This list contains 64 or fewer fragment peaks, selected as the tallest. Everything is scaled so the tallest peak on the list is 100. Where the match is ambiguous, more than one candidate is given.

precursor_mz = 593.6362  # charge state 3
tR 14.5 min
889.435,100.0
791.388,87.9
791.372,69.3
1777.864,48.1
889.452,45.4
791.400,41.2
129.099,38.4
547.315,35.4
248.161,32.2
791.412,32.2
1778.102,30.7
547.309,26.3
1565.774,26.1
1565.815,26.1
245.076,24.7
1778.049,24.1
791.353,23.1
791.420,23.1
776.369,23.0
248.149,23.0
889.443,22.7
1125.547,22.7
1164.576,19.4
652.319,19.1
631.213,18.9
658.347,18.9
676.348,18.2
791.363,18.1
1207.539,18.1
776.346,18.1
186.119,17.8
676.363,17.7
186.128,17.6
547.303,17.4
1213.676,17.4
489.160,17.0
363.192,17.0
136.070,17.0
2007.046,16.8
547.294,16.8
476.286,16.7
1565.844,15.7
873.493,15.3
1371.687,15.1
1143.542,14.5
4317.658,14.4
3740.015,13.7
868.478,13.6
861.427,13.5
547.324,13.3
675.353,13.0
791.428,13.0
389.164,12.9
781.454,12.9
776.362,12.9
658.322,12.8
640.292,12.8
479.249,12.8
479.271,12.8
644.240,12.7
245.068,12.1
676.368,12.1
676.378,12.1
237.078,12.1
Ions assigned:
y2 +TK 248.16
y3 +D 363.19
y4 +I 476.29
y5 +A 547.31
y6 +E 676.35
y7 +D 791.37
y14 1565.77
b7 776.36
b8 +L 889.44
b12^2 652.32
y1-18 129.10
y6-18 658.35
a2 186.13
Putative IDs:
#1 NVEKM(ox)TGLVDEAIDTK	confident, 99%
Chemical formula: C74H127N19O29S
Calculated monoisotopic mass: 1777.8768 Da
Intensity explained: 23%
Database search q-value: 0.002
Observed mass: 1777.887 Da

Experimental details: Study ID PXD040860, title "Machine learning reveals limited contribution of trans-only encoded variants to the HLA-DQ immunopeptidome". organism=Homo sapiens. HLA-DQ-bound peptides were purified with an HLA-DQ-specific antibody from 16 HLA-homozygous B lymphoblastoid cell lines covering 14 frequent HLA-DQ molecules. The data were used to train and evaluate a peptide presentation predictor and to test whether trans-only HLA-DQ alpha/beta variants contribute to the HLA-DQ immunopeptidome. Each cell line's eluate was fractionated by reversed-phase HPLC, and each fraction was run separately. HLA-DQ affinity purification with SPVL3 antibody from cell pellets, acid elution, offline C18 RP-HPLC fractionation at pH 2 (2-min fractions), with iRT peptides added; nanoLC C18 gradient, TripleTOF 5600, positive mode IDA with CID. The spectra come from peptides that were not subjected to protease digestion. Spectrometer: TripleTOF 5600.